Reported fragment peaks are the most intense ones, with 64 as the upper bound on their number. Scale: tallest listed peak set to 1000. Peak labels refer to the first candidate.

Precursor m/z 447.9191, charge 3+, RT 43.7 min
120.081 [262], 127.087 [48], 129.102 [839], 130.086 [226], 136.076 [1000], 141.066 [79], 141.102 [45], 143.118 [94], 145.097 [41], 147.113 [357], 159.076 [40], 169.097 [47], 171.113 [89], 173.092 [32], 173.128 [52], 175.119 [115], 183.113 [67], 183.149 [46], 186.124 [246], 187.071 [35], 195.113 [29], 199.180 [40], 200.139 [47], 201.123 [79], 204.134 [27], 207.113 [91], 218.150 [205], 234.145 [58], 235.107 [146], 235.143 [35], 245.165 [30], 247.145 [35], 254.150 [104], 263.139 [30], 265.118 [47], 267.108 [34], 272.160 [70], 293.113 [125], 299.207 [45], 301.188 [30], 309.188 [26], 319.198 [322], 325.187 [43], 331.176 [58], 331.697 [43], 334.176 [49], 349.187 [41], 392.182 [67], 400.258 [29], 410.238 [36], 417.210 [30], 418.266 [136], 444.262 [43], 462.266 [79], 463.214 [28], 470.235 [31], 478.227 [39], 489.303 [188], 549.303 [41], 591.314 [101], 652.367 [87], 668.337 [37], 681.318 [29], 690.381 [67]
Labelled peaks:
| m/z | ion |
|---|---|
| 147.11 | y1 +K |
| 218.15 | y2 +A |
| 319.20 | y3 +T |
| 418.27 | y4 +V |
| 489.30 | y5 +A |
| 652.37 | y6 +Y |
| 171.11 | b2 +LG |
| 299.21 | b3 +K |
| 591.31 | b5 +YE |
| 690.38 | b6 +V |
| 129.10 | y1-H2O |
| 130.09 | y1-NH3 |
| 200.14 | y2-H2O |
| 201.12 | y2-NH3 |
| 301.19 | y3-H2O |
| 400.26 | y4-H2O |
| 141.10 | b3-H2O^2 |
| 444.26 | b4-H2O |
| 143.12 | a2 |
| 145.10 | int. TA-CO |
| 173.09 | int. TA |
| 186.12 | int. GK |
| 207.11 | int. YA-CO |
| 235.11 | int. YA |
| 235.14 | int. VY-CO |
| 254.15 | int. AVT-H2O |
| 263.14 | int. VY |
| 265.12 | int. YE-CO |
| 272.16 | int. AVT |
| 293.11 | int. YE |
| 334.18 | int. VYA |
| 349.19 | int. GKY |
| 392.18 | int. YEV |
| 478.23 | int. GKYE |
| 136.08 | immonium Y |
Shortlist:
  LGKYEVYAVTAK	99%
Molecular formula: C63H100N14O18; Error: +1.1 ppm; Matched intensity: 77%; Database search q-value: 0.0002; Observed mass: 1340.735 Da; Order taken from the database: L1-G2, Y4-E5

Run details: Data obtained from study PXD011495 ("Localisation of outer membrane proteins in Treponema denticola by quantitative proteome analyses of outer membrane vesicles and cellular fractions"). The analysed material came from Treponema denticola ATCC 35405. Sample details: strain: ATCC 35405. The protein sample was treated with trypsin for digestion. Measured on Q Exactive.